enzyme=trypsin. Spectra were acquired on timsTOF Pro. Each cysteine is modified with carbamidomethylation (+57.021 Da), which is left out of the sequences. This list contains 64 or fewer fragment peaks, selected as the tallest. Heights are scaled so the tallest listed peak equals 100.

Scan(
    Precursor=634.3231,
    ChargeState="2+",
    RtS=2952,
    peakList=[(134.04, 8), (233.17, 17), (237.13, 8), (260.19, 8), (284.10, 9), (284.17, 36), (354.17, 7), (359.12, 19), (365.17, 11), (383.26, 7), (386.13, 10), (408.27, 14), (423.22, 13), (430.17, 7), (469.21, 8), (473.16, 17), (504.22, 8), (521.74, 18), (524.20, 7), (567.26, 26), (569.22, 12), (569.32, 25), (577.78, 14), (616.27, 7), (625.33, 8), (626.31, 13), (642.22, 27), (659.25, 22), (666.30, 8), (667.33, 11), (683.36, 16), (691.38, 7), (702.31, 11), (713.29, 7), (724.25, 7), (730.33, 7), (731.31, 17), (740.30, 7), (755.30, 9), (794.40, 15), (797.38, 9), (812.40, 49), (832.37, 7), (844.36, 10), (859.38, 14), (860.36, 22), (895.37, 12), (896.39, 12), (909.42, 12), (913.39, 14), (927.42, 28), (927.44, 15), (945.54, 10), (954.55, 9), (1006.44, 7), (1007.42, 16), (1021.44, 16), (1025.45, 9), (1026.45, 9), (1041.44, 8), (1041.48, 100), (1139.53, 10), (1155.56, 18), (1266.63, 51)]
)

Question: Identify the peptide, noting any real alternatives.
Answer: ILNDENWVHK
Probability correct: 99%
Competing matches: -

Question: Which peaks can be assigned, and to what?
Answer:
* 1041.48 = y(8)
* 812.40 = y(6)
* 284.17 = y(2)
* 927.42 = y(7)
* 569.32 = y(4)
* 359.12 = int NDE
* 473.16 = int NDEN
* 683.36 = y(5)
* 794.40 = y(6)-H2O
* 577.78 = y(9) 2+
* 909.42 = y(7)-H2O
* 430.17 = int ENW

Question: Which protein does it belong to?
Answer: Protein disulfide-isomerase C17H9.14c (SPAC17H9.14c, O13811), residues 313 to 322.

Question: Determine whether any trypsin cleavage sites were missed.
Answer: None.

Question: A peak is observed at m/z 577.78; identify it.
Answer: mz=577.78; ion=y(9) 2+; description=the last 9 residues (LNDENWVHK), charge 2+

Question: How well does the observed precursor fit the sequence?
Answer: The error is -3.2 ppm, given a calculated m/z of 634.3251.